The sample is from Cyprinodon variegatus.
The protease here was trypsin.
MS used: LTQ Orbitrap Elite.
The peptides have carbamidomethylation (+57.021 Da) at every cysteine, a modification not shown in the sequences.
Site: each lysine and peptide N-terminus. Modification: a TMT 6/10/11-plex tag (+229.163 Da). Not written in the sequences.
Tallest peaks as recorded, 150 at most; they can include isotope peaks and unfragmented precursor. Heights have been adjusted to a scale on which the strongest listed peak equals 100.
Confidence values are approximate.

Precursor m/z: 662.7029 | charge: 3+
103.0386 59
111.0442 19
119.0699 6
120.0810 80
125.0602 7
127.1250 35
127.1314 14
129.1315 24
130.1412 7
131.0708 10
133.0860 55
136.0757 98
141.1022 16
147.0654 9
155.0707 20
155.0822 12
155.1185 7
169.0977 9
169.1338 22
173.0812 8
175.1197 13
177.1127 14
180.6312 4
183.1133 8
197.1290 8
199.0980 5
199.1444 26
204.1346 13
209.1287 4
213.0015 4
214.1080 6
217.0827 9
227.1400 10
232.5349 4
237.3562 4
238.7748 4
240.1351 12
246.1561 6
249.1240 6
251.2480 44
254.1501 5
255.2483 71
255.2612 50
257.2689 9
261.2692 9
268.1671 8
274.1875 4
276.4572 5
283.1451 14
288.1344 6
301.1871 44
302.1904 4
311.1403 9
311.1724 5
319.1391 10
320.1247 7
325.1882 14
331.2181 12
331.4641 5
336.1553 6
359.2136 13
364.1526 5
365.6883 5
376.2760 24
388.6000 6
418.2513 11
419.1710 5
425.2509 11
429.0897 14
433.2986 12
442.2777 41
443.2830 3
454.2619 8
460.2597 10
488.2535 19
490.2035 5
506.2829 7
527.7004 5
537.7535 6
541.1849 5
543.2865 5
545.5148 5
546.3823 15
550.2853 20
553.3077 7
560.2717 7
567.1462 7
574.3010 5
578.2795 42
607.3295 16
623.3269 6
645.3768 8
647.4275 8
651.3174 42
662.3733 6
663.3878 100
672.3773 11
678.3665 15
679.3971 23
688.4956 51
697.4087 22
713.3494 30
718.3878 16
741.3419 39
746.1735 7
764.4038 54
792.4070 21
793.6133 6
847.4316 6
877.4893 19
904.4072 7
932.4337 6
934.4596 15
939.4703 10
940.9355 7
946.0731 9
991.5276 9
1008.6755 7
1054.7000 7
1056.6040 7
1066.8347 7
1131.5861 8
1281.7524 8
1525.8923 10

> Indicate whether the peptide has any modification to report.
None.

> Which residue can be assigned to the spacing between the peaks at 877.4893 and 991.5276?
The difference is 114.0383, which corresponds to asparagine (N), residue mass 114.0429.

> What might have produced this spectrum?
EEYLLNNAIGTYK (99%)

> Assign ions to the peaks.
127.1250: tag reporter | 127.1314: tag reporter | 129.1315: tag reporter | 130.1412: tag reporter | 136.0757: Imm-Y | 331.2181: a1 | 359.2136: b1 | 376.2760: y1 | 460.2597: a2 | 488.2535: b2 | 623.3269: a3 | 651.3174: b3 | 679.3971: y4-H2O | 697.4087: y4 | 764.4038: b4 | 877.4893: b5 | 991.5276: b6
Likely co-fragmented peptide: TSCYYFSEFEPVAR, 3+, precursor 662.32. Ions: 175.1197: y1 | 246.1561: y2 | 418.2513: b2 | 442.2777: y4 | 578.2795: b3 | 718.3878: y6 | 741.3419: b4 | 847.4316: y7 | 904.4072: b5 | 934.4596: y8